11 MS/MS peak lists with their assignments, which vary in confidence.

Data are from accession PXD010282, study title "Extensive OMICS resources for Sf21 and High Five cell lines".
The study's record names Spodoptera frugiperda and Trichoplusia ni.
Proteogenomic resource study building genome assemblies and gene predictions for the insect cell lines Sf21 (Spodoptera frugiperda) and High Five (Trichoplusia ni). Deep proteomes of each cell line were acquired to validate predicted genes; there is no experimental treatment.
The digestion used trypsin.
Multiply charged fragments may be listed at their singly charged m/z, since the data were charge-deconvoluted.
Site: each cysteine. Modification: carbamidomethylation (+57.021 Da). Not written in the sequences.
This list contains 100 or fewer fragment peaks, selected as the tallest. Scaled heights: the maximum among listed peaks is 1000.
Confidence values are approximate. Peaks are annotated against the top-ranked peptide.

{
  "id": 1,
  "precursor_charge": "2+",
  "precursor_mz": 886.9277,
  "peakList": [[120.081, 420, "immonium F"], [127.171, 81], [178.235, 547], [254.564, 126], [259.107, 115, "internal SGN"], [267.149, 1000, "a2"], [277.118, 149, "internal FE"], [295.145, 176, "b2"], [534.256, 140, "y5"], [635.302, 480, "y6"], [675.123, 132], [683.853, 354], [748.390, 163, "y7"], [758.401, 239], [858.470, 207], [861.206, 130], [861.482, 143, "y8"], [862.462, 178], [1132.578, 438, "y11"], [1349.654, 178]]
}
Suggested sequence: FFESEN(+0.98)GVILTSGNEK as its M+1 isotope
Posterior probability: 90%
Molecular formula: C78H118N18O29
Intensity explained: 60%
Taxon: Trichoplusia ni
Neutral mass: 1771.841 Da (M+1 peak)

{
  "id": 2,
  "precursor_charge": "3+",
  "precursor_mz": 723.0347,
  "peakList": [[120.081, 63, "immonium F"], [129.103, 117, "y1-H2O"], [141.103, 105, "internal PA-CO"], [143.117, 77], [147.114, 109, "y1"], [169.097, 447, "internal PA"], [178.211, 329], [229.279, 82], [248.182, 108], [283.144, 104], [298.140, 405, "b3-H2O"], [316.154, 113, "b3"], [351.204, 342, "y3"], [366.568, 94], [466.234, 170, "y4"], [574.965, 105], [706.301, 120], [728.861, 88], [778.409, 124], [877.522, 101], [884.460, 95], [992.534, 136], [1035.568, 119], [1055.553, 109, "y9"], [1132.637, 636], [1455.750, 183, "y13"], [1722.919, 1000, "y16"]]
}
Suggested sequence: DSIEPAVAESLSNFKLN(+0.98)GFK
Posterior probability: 90%
Molecular formula: C97H151N23O33
Intensity explained: 58%
Taxon: Trichoplusia ni
Neutral mass: 2166.082 Da

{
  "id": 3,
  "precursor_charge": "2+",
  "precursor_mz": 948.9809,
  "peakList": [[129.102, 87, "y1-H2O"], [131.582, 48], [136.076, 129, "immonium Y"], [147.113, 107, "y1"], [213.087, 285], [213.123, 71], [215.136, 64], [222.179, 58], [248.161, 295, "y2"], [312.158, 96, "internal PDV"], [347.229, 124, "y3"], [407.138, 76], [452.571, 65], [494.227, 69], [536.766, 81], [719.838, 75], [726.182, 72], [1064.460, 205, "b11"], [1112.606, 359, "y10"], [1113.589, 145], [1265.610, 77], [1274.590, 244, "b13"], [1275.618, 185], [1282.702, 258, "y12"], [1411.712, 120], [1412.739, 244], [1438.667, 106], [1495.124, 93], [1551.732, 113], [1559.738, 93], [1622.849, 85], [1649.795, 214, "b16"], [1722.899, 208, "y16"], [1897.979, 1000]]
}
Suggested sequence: SSPDVEAVGAEPLYLVTK with a sodium ion in place of a proton (+21.982 Da) (unlocalised)
Posterior probability: 40%
Neutral mass: 1895.947 Da

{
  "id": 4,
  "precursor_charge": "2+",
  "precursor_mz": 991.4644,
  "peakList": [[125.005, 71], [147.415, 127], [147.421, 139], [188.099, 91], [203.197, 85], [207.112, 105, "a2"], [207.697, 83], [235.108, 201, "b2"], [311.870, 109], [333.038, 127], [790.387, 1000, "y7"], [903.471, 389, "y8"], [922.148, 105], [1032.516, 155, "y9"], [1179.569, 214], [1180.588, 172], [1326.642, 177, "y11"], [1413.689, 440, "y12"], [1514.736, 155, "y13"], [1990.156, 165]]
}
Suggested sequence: YAMTTSFFELPSASSWR as its M+1 isotope
Posterior probability: 99%
Molecular formula: C91H129N21O27S
Intensity explained: 64%
Taxon: Trichoplusia ni
Neutral mass: 1980.914 Da (M+1 peak)

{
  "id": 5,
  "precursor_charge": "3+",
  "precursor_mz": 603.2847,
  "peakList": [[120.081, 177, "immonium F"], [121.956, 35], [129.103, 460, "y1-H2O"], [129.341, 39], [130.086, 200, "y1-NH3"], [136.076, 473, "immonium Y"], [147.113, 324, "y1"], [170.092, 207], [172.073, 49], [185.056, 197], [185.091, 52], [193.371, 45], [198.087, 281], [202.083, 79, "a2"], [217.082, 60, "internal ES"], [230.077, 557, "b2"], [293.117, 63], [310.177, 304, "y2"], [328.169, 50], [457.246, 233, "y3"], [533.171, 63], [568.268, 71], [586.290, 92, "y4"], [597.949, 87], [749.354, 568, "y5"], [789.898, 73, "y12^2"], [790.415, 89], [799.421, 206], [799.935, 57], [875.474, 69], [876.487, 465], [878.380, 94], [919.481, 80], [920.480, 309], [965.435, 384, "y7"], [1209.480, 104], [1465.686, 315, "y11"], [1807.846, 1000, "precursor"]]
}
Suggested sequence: NN(+0.98)IKKDESEYEFYK
Posterior probability: 45%
Runners-up: N(+0.98)NIKKDESEYEFYK (40%)
Neutral mass: 1806.832 Da

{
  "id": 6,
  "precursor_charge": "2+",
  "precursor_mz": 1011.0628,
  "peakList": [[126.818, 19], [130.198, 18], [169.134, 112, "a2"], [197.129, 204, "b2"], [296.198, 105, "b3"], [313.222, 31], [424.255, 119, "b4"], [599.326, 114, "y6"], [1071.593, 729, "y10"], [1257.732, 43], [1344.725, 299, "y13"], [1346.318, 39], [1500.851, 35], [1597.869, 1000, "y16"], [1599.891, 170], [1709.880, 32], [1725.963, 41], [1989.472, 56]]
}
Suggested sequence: PVVQPGVSSVPVYLPGAAQR
Posterior probability: 90%
Molecular formula: C92H149N25O26
Intensity explained: 85%
Neutral mass: 2020.111 Da

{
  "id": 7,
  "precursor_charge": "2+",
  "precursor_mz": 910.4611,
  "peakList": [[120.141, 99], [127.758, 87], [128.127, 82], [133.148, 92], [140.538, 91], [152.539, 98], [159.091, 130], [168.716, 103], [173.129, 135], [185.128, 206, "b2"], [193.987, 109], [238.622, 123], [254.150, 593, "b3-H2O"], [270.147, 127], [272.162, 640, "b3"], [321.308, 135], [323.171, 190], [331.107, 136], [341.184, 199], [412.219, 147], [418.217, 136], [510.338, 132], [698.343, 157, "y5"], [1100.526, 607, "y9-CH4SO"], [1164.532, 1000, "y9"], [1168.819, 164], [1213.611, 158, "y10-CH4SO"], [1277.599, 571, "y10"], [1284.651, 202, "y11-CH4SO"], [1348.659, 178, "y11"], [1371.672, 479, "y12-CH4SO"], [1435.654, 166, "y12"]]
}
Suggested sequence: IASLSALSDTYQM(+15.99)LYK
Posterior probability: 90%
Molecular formula: C81H130N18O27S
Intensity explained: 66%
Neutral mass: 1818.908 Da
Specificity: one end was not made by the enzyme

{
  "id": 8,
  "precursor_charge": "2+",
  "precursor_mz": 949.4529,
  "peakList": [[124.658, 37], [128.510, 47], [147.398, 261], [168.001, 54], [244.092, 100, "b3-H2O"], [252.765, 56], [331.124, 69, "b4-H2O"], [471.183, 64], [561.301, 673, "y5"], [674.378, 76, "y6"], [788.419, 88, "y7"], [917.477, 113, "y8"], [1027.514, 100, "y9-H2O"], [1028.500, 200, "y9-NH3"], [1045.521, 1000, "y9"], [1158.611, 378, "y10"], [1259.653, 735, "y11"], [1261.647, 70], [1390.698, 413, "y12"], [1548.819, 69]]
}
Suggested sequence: SSSSSAMTIQENLPTTSR as its M+1 isotope
Posterior probability: 90%
Molecular formula: C75H129N23O32S
Intensity explained: 86%
Taxon: Trichoplusia ni
Neutral mass: 1896.891 Da (M+1 peak)

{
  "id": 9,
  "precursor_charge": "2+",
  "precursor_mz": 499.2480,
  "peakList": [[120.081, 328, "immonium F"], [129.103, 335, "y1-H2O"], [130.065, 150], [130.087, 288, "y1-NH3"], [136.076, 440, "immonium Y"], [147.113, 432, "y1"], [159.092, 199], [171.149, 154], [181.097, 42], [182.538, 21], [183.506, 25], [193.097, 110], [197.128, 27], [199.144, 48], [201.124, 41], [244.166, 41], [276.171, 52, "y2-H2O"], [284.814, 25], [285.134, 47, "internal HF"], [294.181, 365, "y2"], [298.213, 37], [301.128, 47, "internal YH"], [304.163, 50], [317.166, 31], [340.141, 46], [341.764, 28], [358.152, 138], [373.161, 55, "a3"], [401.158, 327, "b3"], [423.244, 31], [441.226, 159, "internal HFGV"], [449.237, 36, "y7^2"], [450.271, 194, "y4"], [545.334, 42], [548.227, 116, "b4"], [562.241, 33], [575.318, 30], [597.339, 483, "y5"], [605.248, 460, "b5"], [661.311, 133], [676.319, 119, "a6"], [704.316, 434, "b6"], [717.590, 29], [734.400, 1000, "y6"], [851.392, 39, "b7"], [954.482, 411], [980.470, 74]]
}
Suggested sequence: (+43.01)-GYHFGVFK
Posterior probability: 90%
Molecular formula: C49H64N12O11
Intensity explained: 74%
Neutral mass: 996.481 Da

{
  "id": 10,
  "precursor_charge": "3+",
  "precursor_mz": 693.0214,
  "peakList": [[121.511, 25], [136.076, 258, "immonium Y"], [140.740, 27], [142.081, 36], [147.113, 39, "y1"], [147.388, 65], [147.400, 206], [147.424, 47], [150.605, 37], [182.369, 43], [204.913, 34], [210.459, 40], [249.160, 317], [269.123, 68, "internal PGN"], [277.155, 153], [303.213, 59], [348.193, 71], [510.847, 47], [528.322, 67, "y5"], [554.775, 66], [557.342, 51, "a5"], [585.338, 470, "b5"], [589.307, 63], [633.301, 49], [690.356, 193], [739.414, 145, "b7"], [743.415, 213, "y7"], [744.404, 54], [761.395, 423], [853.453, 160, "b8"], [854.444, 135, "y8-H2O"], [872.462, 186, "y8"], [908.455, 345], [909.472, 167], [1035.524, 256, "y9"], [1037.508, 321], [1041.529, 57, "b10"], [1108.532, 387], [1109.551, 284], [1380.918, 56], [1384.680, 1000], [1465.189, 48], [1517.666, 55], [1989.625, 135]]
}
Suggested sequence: RDLSLPGNSTYENTGARPK as its M+1 isotope
Posterior probability: 90%
Molecular formula: C87H142N28O31
Intensity explained: 30%
Neutral mass: 2076.042 Da (M+1 peak)

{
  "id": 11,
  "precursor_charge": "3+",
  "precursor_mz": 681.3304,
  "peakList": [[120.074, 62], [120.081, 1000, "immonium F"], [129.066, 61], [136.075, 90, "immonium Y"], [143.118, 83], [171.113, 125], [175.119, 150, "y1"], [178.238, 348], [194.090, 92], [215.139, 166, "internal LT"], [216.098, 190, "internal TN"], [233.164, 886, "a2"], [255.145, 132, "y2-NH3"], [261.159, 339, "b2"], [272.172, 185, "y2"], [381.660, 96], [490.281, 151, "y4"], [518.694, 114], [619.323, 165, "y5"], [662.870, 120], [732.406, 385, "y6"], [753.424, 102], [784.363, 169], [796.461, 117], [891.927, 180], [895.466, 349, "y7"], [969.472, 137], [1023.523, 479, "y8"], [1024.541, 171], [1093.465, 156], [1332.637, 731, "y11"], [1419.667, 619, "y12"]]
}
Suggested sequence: FLTNFSN(+0.98)GHQYLEFAPR
Posterior probability: 90%
Molecular formula: C95H132N24O27
Intensity explained: 74%
Neutral mass: 2040.969 Da